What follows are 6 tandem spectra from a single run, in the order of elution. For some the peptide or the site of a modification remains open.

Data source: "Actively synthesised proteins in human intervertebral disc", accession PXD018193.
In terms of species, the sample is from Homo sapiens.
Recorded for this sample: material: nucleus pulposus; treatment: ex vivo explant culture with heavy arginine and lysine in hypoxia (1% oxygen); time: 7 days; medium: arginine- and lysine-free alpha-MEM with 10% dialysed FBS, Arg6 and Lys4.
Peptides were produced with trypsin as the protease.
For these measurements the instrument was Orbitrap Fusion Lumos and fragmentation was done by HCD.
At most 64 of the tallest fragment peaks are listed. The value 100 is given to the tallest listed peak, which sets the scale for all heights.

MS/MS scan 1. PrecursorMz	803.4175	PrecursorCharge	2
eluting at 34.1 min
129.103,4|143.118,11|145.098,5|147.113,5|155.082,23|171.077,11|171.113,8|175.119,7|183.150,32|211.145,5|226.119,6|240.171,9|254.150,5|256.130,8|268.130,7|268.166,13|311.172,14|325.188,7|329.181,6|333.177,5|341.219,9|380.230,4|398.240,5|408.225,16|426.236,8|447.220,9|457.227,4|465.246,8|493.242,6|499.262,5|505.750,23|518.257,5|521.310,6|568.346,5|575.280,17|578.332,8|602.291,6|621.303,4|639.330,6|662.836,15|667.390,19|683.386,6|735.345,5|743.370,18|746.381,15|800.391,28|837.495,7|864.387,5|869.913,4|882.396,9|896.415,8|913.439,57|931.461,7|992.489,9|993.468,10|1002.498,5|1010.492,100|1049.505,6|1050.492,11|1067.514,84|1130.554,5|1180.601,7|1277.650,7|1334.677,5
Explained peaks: [(147.113, "y(1)"), (333.177, "y(3)"), (447.220, "y(4)"), (518.257, "y(5)"), (575.280, "y(6)"), (743.370, "y(8)"), (800.391, "y(9)"), (913.439, "y(10)"), (457.227, "y(10)++"), (1010.492, "y(11)"), (505.750, "y(11)++"), (1067.514, "y(12)"), (1180.601, "y(13)"), (1277.650, "y(14)"), (639.330, "y(14)++"), (1334.677, "y(15)"), (171.113, "b(2)"), (329.181, "b(4)"), (426.236, "b(5)"), (129.103, "y(1)-H2O"), (896.415, "y(10)-NH3"), (992.489, "y(11)-H2O"), (993.468, "y(11)-NH3"), (1049.505, "y(12)-H2O"), (1050.492, "y(12)-NH3"), (254.150, "b(3)-H2O"), (311.172, "b(4)-H2O"), (408.225, "b(5)-H2O"), (521.310, "b(6)-H2O"), (578.332, "b(7)-H2O"), (143.118, "a(2)"), (398.240, "a(5)"), (155.082, "int(GP)"), (171.077, "int(P(ox)G)"), (183.150, "int(PI-CO)"), (211.145, "int(PI)"), (226.119, "int(GPA)"), (256.130, "int(TGP)"), (268.130, "int(GPP(ox))"), (268.166, "int(GPI)"), (325.188, "int(GPIG)"), (493.242, "int(PP(ox)GPAG)")]
Suggested sequence: GLTGPIGPP(ox)GPAGANGEK, 90%

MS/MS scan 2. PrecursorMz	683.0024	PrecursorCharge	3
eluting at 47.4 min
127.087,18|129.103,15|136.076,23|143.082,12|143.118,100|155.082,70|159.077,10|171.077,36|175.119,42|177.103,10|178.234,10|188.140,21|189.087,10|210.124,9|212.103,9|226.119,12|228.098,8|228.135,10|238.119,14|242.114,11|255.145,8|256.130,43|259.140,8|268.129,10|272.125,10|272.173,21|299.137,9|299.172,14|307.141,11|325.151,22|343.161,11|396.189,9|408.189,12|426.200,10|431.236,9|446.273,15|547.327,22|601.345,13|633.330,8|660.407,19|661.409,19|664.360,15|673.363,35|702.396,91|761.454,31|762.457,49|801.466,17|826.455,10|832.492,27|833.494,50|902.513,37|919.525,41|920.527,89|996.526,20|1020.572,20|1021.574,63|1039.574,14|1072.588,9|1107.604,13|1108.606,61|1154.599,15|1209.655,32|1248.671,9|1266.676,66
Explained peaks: [(175.119, "y(1)"), (272.173, "y(2)"), (702.396, "y(6)"), (801.466, "y(7)"), (902.513, "y(8)"), (1039.574, "y(9)"), (1154.599, "y(10)"), (299.172, "b(2)"), (255.145, "y(2)-NH3"), (259.140, "y(4)-NH3++"), (143.118, "a(1)"), (136.076, "immonium Y")]
Suggested sequence: (cam)-IQSTYDQDHTVPAYVPR, 75%

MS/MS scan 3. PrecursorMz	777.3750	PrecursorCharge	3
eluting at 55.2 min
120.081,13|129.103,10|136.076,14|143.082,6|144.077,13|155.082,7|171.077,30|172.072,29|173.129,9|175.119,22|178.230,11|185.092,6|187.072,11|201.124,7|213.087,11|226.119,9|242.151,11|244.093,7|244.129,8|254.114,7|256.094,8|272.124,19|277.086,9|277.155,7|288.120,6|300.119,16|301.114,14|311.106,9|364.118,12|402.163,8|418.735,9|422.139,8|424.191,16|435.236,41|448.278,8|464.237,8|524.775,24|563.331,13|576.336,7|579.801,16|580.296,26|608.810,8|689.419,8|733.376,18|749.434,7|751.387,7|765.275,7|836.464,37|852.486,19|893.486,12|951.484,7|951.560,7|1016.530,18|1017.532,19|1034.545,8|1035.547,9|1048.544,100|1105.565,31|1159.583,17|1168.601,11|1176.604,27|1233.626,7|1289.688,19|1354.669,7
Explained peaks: [(175.119, "y(1)"), (435.236, "y(3)"), (563.331, "y(4)"), (749.434, "y(6)"), (836.464, "y(7)"), (418.735, "y(7)++"), (951.484, "y(8)"), (1048.544, "y(9)"), (524.775, "y(9)++"), (1176.604, "y(10)"), (1289.688, "y(11)"), (172.072, "b(2)"), (301.114, "b(3)"), (402.163, "b(4)"), (765.275, "b(7)"), (1159.583, "y(10)-NH3"), (579.801, "y(10)-H2O++"), (580.296, "y(10)-NH3++"), (144.077, "a(2)"), (185.092, "int(PD-CO)"), (187.072, "int(GE)"), (213.087, "int(PD)"), (226.119, "int(QP)"), (242.151, "int(IQ)"), (277.086, "int(EM(ox))"), (277.155, "int(YL)"), (288.120, "int(GET)"), (300.119, "int(PDS)"), (311.106, "int(M(ox)Y)"), (364.118, "int(SEM(ox))"), (424.191, "int(M(ox)YL)"), (136.076, "immonium Y")]
Suggested sequence: (cam)-GGETSEM(ox)YLIQPDSSVKPYR, 75%

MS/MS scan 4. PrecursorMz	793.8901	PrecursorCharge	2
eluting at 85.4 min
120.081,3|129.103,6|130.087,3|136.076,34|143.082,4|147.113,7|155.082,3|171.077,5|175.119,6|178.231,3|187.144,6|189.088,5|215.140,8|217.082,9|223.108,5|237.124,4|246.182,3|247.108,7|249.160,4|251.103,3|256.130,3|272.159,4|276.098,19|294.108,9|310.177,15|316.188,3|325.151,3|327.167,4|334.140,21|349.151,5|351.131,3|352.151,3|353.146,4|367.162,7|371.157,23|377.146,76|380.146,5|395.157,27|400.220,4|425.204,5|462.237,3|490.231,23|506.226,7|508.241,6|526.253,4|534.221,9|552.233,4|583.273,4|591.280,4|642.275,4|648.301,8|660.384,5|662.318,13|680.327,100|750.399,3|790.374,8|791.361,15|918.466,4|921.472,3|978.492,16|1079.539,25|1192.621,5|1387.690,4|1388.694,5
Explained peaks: [(147.113, "y(1)"), (310.177, "y(2)"), (425.204, "y(3)"), (526.253, "y(4)"), (583.273, "y(5)"), (680.327, "y(6)"), (921.472, "y(8)"), (978.492, "y(9)"), (1079.539, "y(10)"), (1192.621, "y(11)"), (294.108, "b(2)"), (395.157, "b(3)"), (508.241, "b(4)"), (129.103, "y(1)-H2O"), (130.087, "y(1)-NH3"), (662.318, "y(6)-H2O"), (790.374, "y(7)-H2O"), (791.361, "y(7)-NH3"), (276.098, "b(2)-H2O"), (377.146, "b(3)-H2O"), (490.231, "b(4)-H2O"), (591.280, "b(5)-H2O"), (648.301, "b(6)-H2O"), (367.162, "a(3)"), (155.082, "int(PG)"), (187.144, "int(TI-CO)"), (189.088, "int(TD-CO)"), (215.140, "int(TI)"), (217.082, "int(TD)"), (256.130, "int(PGT)"), (272.159, "int(ITG)"), (316.188, "int(TIT)"), (371.157, "int(PGTD)"), (380.146, "int(TDY)"), (400.220, "int(TGLQ)"), (534.221, "int(PGTDY)"), (136.076, "immonium Y")]
Suggested sequence: (carb)-SYTITGLQPGTDYK, 90%

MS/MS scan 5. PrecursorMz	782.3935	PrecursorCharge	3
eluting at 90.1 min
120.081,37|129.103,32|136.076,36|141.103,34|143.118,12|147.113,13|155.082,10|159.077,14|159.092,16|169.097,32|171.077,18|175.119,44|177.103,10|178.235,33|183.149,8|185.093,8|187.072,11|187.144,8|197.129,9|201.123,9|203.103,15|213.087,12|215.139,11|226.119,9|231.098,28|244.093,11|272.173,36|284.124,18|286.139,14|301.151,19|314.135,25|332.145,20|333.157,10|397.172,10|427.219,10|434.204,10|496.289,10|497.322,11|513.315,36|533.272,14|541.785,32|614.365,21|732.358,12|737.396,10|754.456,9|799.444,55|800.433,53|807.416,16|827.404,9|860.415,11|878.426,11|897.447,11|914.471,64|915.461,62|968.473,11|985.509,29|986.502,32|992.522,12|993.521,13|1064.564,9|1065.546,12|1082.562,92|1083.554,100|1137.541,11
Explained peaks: [(175.119, "y(1)"), (513.315, "y(4)"), (614.365, "y(5)"), (799.444, "y(7)"), (914.471, "y(8)"), (985.509, "y(9)"), (1082.562, "y(10)"), (541.785, "y(10)++"), (231.098, "b(2)"), (332.145, "b(3)"), (878.426, "b(8)"), (496.289, "y(4)-NH3"), (897.447, "y(8)-NH3"), (968.473, "y(9)-NH3"), (533.272, "y(10)-NH3++"), (213.087, "b(2)-H2O"), (314.135, "b(3)-H2O"), (427.219, "b(4)-H2O"), (732.358, "b(7)-H2O"), (860.415, "b(8)-H2O"), (203.103, "a(2)"), (141.103, "int(PA-CO)"), (159.077, "int(TG)"), (169.097, "int(PA)"), (187.072, "int(DA)"), (187.144, "int(TI-CO)"), (197.129, "int(VP)"), (215.139, "int(TI)"), (244.093, "int(AN(deam)G)"), (284.124, "int(PAN(deam))"), (286.139, "int(VDA)"), (333.157, "int(GFQ)"), (434.204, "int(TGFQ)"), (120.081, "immonium F")]
Suggested sequence: TETITGFQVDAVPAN(deam)GQTPIQR picked at isotope +1, 20%; or TETITGFQ(deam)VDAVPAN(deam)GQTPIQR, 15%
Either deamidation, or the instrument picked a heavier isotope.

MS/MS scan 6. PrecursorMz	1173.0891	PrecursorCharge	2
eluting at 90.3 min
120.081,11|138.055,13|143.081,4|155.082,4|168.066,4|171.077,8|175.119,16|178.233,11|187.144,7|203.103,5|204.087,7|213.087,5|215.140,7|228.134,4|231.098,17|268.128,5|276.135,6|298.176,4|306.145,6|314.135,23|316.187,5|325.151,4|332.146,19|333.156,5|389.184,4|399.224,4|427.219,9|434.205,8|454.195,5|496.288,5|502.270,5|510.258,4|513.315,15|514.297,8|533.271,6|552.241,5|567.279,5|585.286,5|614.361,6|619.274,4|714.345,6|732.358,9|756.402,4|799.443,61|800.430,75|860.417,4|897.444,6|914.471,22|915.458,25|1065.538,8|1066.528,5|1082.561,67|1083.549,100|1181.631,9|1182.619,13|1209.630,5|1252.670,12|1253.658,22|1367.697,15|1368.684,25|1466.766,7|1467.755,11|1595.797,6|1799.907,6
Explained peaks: [(175.119, "y(1)"), (513.315, "y(4)"), (614.361, "y(5)"), (800.430, "y(7)"), (915.458, "y(8)"), (1083.549, "y(10)"), (1182.619, "y(11)"), (1253.658, "y(12)"), (1368.684, "y(13)"), (1467.755, "y(14)"), (1595.797, "y(15)"), (1799.907, "y(17)"), (231.098, "b(2)"), (332.146, "b(3)"), (496.288, "y(4)-NH3"), (897.444, "y(8)-H2O"), (1065.538, "y(10)-H2O"), (1066.528, "y(10)-NH3"), (213.087, "b(2)-H2O"), (314.135, "b(3)-H2O"), (427.219, "b(4)-H2O"), (585.286, "b(6)-H2O"), (732.358, "b(7)-H2O"), (860.417, "b(8)-H2O"), (203.103, "a(2)"), (187.144, "int(TI-CO)"), (215.140, "int(TI)"), (228.134, "int(QV)"), (276.135, "int(FQ)"), (298.176, "int(TIT-H2O)"), (306.145, "int(TGF)"), (316.187, "int(TIT)"), (333.156, "int(GFQ)"), (434.205, "int(TGFQ)"), (120.081, "immonium F")]
Suggested sequence: TETITGFQVDAVPAN(deam)GQ(deam)TPIQR, 95%